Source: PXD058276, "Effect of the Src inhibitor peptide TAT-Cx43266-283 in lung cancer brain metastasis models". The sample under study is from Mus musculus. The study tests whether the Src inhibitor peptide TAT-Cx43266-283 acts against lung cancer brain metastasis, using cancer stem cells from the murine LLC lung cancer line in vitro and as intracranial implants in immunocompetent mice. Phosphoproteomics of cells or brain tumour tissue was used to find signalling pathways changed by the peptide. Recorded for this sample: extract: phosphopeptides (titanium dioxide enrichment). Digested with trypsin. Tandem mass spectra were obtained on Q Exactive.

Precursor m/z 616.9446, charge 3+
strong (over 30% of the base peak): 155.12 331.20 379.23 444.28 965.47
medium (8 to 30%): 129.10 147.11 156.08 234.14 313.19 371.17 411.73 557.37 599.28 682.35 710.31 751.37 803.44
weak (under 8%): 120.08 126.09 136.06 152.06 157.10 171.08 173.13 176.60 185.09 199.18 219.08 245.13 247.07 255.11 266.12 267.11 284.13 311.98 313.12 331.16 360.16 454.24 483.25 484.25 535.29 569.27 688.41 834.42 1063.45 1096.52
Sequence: S[Phospho]LDRLDS[Phospho]VDMLLPSK (confidence 99%)
Modified residues: phosphorylation on S1 and phosphorylation on S7
Chemical formula: C72H127N19O31P2S
Theoretical neutral mass: 1847.8141 Da
Mass error: -1.2 ppm
Intensity explained: 42%
Backbone bonds with an ion: 7 of 14
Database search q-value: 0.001
From protein: Disks large-associated protein 4 (Dlgap4, B1AZP2)
Residues: 415-429
Protein's organism: Mus musculus
Residues whose order the peaks leave open: S1-V8
Fragment matches:
y1-H2O	129.10
y1	147.11
y3-H2O^2	157.10
y2	234.14
y3-H2O	313.19
y3	331.20
internal DML	360.16
y4	444.28
b4-H3PO4	454.24
y5	557.37
b6-H3PO4	682.35
y6	688.41
y7	803.44
b9-H3PO4	1063.45